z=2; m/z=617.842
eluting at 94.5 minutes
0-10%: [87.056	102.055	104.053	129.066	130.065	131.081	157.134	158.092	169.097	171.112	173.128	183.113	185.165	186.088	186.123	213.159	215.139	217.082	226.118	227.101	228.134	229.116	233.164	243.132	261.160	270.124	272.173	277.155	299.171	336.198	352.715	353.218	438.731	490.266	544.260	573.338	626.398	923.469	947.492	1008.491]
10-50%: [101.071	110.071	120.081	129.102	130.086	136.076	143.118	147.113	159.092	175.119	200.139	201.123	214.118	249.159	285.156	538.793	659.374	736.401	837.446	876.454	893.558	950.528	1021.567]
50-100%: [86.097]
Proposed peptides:
- VNALTYGEVLR, 0.99
Modified residues: none | Calculated monoisotopic mass: 1233.6717 Da | Stretches of unproven order: V1-N2, G7-L10
Interpreted peaks: {"86.097": "immonium L/I", "87.056": "immonium N", "102.055": "immonium E", "136.076": "immonium Y", "158.092": "y1-NH3", "175.119": "y1", "186.123": "a2", "214.118": "b2", "285.156": "b3", "299.171": "int. NAL", "573.338": "y5", "736.401": "y6", "837.446": "y7", "950.528": "y8", "1021.567": "y9"}

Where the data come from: Species in the dataset: Homo sapiens and Mus musculus. Digestion was done with trypsin. The peptides were measured on Q Exactive.